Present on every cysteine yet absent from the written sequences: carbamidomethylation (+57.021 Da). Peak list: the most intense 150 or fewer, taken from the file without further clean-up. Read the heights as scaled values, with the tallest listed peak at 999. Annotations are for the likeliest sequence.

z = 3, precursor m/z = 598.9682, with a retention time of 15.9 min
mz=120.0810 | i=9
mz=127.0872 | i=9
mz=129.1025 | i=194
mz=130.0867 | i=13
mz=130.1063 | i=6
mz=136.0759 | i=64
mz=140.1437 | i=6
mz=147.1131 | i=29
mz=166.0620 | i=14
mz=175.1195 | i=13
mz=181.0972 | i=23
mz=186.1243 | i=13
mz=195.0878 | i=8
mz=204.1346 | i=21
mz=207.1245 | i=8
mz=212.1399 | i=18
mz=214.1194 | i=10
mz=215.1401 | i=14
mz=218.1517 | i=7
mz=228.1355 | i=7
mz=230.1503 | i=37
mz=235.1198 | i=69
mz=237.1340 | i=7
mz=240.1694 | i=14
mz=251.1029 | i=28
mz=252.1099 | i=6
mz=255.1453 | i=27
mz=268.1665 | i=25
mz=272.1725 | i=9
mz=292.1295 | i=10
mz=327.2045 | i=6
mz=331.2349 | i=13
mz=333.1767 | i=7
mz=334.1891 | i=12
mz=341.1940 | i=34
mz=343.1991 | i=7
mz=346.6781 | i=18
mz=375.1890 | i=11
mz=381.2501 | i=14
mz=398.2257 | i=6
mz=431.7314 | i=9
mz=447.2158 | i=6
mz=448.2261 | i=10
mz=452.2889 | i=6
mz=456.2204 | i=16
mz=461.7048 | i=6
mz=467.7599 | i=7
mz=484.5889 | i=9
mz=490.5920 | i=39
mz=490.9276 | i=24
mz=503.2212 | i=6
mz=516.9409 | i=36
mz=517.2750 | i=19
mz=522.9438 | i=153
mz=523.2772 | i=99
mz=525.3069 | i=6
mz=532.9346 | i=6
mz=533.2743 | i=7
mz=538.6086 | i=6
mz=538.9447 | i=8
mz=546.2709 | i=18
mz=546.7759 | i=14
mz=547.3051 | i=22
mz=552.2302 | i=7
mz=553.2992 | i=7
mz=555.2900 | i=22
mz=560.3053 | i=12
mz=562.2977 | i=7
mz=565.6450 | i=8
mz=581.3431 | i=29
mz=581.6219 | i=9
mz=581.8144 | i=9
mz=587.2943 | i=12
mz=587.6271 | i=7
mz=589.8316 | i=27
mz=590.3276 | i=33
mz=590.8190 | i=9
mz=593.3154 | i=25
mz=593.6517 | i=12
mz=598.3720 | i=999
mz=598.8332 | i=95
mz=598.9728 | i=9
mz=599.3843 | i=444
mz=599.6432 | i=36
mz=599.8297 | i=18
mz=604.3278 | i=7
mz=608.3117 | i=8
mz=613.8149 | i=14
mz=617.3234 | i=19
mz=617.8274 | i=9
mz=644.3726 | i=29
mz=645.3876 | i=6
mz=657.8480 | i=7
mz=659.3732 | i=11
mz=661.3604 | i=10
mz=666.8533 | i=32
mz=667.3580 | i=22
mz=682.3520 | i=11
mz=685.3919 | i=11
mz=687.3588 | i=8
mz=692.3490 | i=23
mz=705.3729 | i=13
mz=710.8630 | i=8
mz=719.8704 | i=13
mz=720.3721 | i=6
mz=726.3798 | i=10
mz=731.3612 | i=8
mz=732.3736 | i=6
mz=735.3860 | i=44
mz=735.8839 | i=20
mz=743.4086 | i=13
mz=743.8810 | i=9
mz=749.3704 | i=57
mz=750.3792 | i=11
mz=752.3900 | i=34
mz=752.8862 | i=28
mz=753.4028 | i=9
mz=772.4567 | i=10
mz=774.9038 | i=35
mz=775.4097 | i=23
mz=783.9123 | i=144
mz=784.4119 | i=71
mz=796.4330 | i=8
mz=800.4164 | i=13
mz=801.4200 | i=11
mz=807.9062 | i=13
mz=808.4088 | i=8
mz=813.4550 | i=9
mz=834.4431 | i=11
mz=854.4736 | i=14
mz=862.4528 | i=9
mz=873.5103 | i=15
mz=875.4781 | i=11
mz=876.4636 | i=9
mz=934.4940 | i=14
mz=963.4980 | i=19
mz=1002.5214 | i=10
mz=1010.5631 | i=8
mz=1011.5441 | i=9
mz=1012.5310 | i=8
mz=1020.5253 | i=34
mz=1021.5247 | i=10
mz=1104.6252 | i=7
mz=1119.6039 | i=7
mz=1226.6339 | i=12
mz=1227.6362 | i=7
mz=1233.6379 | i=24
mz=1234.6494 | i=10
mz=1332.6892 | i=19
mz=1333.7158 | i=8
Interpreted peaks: y1-H2O at 129.1025, y1-NH3 at 130.0867, y1-H2O M+1 at 130.1063, imm Y at 136.0759, y1 at 147.1131, b2 at 292.1295, y3 at 333.1767, y4 at 447.2158, b9++ at 461.7048, b10-H2O++ at 503.2212, y5 at 560.3053, prec+++ at 598.9728, y6 at 659.3732, y15-NH3++ at 743.8810, y15++ at 752.3900, y15++ M+1 at 752.8862, y7 at 772.4567, y16-NH3++ at 807.9062, y16-NH3++ M+1 at 808.4088, y8 at 873.5103, y9 at 1010.5631
Peptide call: YQGGHNAGHTLVINGEK, high, 90%
Chemical formula: C77H119N25O25; Precursor error: +1.0 ppm; Bonds covered: 9 of 16; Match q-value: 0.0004; Measured neutral mass: 1793.883 Da

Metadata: Digestion was done with trypsin. Note that the data were acquired on LTQ Orbitrap Elite with HCD fragmentation.